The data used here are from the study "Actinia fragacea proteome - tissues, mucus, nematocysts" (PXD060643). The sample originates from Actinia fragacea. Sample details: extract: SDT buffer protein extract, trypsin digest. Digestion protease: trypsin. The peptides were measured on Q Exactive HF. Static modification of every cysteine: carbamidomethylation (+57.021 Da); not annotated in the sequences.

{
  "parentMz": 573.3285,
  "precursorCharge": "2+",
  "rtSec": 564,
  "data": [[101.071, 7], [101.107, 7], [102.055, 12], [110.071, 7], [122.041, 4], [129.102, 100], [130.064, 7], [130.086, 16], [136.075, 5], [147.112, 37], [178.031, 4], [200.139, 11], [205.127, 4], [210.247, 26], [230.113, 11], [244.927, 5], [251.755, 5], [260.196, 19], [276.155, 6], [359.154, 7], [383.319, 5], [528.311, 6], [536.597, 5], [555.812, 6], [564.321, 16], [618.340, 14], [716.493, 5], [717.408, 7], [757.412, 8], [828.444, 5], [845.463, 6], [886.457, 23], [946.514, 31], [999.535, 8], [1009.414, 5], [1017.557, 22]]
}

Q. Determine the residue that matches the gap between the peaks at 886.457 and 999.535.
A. The gap equals 113.078 and corresponds to leucine or isoleucine (L/I), which has a residue mass of 113.084.

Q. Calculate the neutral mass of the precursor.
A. With 1.00728 as the proton mass, (m/z − 1.00728) × 2 = 1144.642 Da.

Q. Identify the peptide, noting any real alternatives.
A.
- KATQVTQEIK	almost certain, 99%

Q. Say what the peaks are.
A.
Q immonium: 101.071
a1: 101.107
E immonium: 102.055
y1-18: 129.102
y1-17: 130.086
y1: 147.112
b2: 200.139
int. TQ: 230.113
y2: 260.196
int. TQE: 359.154
b5: 528.311
precursor-18^2: 564.321
y5: 618.340
y6: 717.408
b7: 757.412
y7-17: 828.444
y7: 845.463
b8: 886.457
y8: 946.514
b9: 999.535
y9: 1017.557